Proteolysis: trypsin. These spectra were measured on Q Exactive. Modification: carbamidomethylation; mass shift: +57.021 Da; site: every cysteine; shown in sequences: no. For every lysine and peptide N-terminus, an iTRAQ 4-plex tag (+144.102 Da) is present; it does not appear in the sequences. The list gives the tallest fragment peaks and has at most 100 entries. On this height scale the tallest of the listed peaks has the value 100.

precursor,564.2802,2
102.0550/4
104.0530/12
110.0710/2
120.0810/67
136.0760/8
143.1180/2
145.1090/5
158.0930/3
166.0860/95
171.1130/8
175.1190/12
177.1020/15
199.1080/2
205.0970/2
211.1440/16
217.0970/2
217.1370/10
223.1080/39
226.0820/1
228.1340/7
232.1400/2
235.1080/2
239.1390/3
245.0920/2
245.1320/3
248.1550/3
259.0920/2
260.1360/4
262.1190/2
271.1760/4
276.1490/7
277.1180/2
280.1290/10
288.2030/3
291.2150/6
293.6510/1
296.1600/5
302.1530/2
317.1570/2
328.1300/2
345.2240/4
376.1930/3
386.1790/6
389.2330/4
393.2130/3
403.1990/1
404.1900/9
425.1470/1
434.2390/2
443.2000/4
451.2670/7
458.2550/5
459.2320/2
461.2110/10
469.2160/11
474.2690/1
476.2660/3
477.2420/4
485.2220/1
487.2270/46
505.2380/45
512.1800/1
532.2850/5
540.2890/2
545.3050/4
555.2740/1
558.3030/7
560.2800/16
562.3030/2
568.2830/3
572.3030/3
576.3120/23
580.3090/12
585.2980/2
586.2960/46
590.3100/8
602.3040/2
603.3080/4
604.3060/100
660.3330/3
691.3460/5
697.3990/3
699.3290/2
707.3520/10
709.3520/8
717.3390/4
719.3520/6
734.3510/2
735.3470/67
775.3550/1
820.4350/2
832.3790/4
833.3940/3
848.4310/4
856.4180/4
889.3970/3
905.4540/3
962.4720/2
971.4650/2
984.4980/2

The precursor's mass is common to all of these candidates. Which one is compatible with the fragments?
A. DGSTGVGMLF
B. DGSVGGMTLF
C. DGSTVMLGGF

Answer: C
Ion types: b and y; matched: 6 for A, 7 for B and 13 for C.

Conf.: confident, 99%
Peak identities:
| m/z | ion |
|---|---|
| 104.0530 | M immonium |
| 120.0810 | F immonium |
| 143.1180 | internal-LG-CO |
| 145.1090 | tag ion |
| 166.0860 | y1 |
| 171.1130 | internal-LG |
| 205.0970 | y2-H2O |
| 217.1370 | internal-ML-CO |
| 223.1080 | y2 |
| 228.1340 | internal-LGG |
| 232.1400 | a1 |
| 245.1320 | internal-ML |
| 260.1360 | b1 |
| 262.1190 | y3-H2O |
| 280.1290 | y3 |
| 302.1530 | internal-MLG |
| 317.1570 | b2 |
| 376.1930 | a3 |
| 386.1790 | b3-H2O |
| 393.2130 | y4 |
| 404.1900 | b3 |
| 477.2420 | a4 |
| 487.2270 | b4-H2O |
| 505.2380 | b4 |
| 555.2740 | parent-H2O^2+ |
| 576.3120 | a5 |
| 586.2960 | b5-H2O |
| 604.3060 | b5 |
| 707.3520 | a6 |
| 717.3390 | b6-H2O |
| 735.3470 | b6 |
| 820.4350 | a7 |
| 848.4310 | b7 |
| 905.4540 | b8 |
| 962.4720 | b9 |